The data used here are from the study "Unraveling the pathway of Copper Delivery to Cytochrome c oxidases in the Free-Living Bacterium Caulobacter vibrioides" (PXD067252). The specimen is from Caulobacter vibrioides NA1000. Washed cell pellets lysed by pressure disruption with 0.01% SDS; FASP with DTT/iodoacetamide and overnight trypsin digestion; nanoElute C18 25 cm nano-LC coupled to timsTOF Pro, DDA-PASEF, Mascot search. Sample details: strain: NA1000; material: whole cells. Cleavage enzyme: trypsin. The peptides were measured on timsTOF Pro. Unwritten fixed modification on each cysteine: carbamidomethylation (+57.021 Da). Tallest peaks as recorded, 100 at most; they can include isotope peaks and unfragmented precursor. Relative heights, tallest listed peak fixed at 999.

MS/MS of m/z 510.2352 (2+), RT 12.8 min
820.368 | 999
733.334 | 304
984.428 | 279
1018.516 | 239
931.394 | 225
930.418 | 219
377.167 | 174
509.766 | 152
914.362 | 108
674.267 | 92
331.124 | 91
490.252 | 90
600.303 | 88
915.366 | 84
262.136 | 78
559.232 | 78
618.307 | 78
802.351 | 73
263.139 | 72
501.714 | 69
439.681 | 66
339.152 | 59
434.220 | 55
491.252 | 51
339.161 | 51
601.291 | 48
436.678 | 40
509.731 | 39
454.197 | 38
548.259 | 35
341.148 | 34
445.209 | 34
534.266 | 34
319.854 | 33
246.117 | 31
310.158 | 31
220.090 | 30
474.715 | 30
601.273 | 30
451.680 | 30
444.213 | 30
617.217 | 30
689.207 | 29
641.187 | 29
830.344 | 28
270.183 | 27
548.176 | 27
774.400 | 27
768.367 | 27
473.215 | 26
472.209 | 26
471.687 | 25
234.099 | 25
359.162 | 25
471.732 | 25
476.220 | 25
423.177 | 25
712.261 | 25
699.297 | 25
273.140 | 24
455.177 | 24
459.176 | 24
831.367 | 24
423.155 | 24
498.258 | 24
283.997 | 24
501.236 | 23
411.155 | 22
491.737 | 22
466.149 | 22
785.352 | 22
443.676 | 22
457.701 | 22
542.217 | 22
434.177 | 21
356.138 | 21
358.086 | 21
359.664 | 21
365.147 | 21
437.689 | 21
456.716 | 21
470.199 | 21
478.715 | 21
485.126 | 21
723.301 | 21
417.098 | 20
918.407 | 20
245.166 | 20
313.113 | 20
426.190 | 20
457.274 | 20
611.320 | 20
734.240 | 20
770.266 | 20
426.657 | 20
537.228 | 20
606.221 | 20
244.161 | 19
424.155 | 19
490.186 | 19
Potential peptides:
#1 AQSDQLDDK - 0.99
Modifications: none | Molecular formula: C40H66N12O19 | Cleavages seen: 7 of 8 | Protein: Tetratricopeptide repeat family protein (CCNA_01479, A0A0H3C7F9) | Residues: 257-265 | Neutral mass: 1018.456 Da
Fragment ions:
y2 262.136
internal QSD-H2O 313.113
internal QSD 331.124
y3-H2O 359.162
y3 377.167
y4-NH3 473.215
y8++ 474.715
y4 490.252
y4 isotope 491.252
precursor-H2O++ 501.236
precursor-NH3++ 501.714
y5-H2O 600.303
y5-NH3 601.291
y5 618.307
y6 733.334
y7-H2O 802.351
y7 820.368
y8-H2O 930.418
y8-NH3 931.394